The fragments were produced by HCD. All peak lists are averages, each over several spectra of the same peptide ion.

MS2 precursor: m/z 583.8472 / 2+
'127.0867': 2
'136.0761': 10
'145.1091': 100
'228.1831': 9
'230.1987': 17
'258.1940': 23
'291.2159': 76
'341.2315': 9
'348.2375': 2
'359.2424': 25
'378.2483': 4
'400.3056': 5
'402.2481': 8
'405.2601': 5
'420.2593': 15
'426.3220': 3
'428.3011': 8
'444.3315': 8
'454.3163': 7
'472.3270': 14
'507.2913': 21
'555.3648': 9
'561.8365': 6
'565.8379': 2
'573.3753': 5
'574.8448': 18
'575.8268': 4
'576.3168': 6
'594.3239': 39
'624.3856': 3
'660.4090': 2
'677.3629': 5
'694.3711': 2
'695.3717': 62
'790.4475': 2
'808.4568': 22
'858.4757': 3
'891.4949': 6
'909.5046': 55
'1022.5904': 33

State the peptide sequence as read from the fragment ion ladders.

A precursor at m/z 583.8472 with charge 2+ means a neutral mass of 1165.680 Da.

Start at 19.018 (water plus a proton) and follow the y series from the C-terminus:
y1 291.2159: +272.1981 = K(+144.10)
y2 420.2593: +129.0434 = E
y3 507.2913: +87.0320 = S
y4 594.3239: +87.0326 = S
y5 695.3717: +101.0478 = T
y6 808.4568: +113.0851 = L/I
y7 909.5046: +101.0478 = T
Last y ion to whole peptide (MH+): 257.18 = L/I with the terminal +144.10

b-ion series, N-terminus onward, starting at 1.007 (a proton):
b1 258.1940: +257.1867 = L/I with the terminal +144.10
b2 359.2424: +101.0484 = T
b3 472.3270: +113.0846 = L/I
b4 573.3753: +101.0483 = T
b5 660.4090: +87.0337 = S
How far from the last b ion to MH+ minus water? 488.27 = a gap, left open

The matching sequence is (+144.10)-ITITSSEK(+144.10), which has a calculated mass of 1165.680 Da. The ladders do not distinguish L from I.

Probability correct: 99%
Marked peaks: 145.1091: whole tag; 230.1987: a1; 258.1940: b1; 291.2159: y1; 341.2315: b2-18; 359.2424: b2; 402.2481: y2-18; 420.2593: y2; 444.3315: a3; 454.3163: b3-18; 472.3270: b3; 507.2913: y3; 555.3648: b4-18; 573.3753: b4; 574.8448: p-18(2+); 576.3168: y4-18; 594.3239: y4; 660.4090: b5; 677.3629: y5-18; 695.3717: y5; 790.4475: y6-18; 808.4568: y6; 858.4757: b7-18; 891.4949: y7-18; 909.5046: y7